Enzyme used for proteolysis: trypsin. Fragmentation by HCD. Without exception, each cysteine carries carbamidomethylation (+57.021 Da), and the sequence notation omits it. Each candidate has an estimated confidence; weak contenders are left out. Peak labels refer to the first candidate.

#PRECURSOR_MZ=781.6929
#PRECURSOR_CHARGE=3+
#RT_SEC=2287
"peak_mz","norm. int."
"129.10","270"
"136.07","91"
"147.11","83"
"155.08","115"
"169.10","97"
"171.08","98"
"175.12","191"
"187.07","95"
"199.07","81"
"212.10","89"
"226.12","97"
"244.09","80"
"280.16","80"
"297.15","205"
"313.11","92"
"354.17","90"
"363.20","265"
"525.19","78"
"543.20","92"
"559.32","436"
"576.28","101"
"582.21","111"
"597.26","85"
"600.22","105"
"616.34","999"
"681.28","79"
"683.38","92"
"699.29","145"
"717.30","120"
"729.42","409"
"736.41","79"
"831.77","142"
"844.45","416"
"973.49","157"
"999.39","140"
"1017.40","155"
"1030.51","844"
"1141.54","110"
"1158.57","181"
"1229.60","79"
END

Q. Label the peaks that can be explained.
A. 616.34 is y6, 1030.51 is y10, 559.32 is y5, 844.45 is y8, 729.42 is y7, 363.20 is y3, 297.15 is int(PAQ), 175.12 is y1, 1158.57 is y11, 973.49 is y9, 1017.40 is b12, 699.29 is b8-H2O, 999.39 is b12-H2O, 717.30 is b8, 155.08 is int(GP), 1141.54 is y11-NH3, 600.22 is b7-H2O, 226.12 is int(GPA), 169.10 is int(PA), 187.07 is b2, 543.20 is b6-H2O, 313.11 is b4-H2O, 354.17 is int(GPAQ), 212.10 is int(GGP), 244.09 is b3, 280.16 is y5^2, 1229.60 is y12

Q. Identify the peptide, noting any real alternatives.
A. EGGSETGVGEGGPAQGEDLGPVSTR (near certain)

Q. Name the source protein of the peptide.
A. Sulfate anion transporter 1 (SLC26A1, Q9H2B4), residues 575 to 599.

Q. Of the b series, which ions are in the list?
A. b2, b3, b8 and b12.

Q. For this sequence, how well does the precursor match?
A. Since the calculated m/z is 781.6947, the error works out to -2.3 ppm.

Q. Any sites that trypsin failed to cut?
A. Zero.